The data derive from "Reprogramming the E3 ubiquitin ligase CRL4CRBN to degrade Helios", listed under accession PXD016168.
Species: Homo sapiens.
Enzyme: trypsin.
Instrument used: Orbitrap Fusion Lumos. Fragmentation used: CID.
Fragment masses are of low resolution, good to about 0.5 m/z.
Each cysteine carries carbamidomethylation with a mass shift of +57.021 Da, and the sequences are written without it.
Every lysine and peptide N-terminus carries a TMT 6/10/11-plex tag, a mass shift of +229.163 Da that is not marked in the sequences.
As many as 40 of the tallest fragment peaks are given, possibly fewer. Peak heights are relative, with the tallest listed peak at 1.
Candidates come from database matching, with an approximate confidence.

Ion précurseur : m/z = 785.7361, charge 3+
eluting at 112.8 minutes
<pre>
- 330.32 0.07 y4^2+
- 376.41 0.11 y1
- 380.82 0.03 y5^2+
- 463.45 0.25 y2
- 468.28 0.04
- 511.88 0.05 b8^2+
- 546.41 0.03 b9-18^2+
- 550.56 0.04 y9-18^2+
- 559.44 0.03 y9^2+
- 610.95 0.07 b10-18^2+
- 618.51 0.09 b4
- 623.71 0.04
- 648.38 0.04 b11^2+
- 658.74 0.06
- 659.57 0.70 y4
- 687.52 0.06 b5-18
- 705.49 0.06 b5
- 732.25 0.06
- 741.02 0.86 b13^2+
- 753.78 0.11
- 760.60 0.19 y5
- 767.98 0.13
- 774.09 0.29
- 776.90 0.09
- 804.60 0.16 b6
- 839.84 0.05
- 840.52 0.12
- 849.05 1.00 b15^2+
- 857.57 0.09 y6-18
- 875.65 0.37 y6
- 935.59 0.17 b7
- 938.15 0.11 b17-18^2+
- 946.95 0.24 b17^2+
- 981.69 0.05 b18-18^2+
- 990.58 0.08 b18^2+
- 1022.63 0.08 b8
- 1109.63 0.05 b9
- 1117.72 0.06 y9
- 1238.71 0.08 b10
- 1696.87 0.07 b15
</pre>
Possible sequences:
1. GSMISVMSSEGNADTPVSK	99%
PTMs: only the fixed ones | Formula: C92[13C]8H169N23[15N]2O35S2 | Calculated monoisotopic mass: 2354.1863 Da | Precursor mass error: +0.1 ppm | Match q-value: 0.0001 | Protein's organism: Homo sapiens | Order not shown by the fragments: G1-I4, N12-A13, P16-V17